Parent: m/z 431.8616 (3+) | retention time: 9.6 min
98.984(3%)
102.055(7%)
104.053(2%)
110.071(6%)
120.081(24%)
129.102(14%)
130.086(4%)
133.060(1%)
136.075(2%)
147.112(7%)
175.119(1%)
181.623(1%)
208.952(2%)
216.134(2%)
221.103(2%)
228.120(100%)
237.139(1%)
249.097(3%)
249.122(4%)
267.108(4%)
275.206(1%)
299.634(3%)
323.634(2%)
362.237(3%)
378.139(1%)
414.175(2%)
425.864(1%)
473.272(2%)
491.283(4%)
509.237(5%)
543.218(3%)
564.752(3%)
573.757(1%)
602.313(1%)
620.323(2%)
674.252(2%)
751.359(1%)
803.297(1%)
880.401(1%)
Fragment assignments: 102.055 (imm E); 104.053 (imm M); 110.071 (imm H); 120.081 (imm F); 129.102 (y1-H2O+); 130.086 (y1-NH3+); 147.112 (y1+); 181.623 (y3++); 237.139 (y4-H2O++); 249.122 (a2+); 275.206 (y2+); 362.237 (y3+); 414.175 (b3+); 425.864 (parent-H2O+++); 473.272 (y4-H2O+); 491.283 (y4+); 509.237 (y8++); 543.218 (b4+); 564.752 (y9-H2O++); 573.757 (y9++); 602.313 (y5-H2O+); 620.323 (y5+); 674.252 (b5+); 751.359 (y6+); 803.297 (b6+); 880.401 (y7+)
Plausible peptides:
  FEHEMEESKK [0.90]
PTMs: none
Mass error: -6.0 ppm
Share of listed intensity explained: 46%

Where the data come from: The sample was prepared from Homo sapiens. The sample: strain: K562; treatment: none (nuclear proteome); extract: nuclear extract, FASP digest; method: label-free, SAX fractionation; fraction: SAX pH 6. Fragmentation by HCD.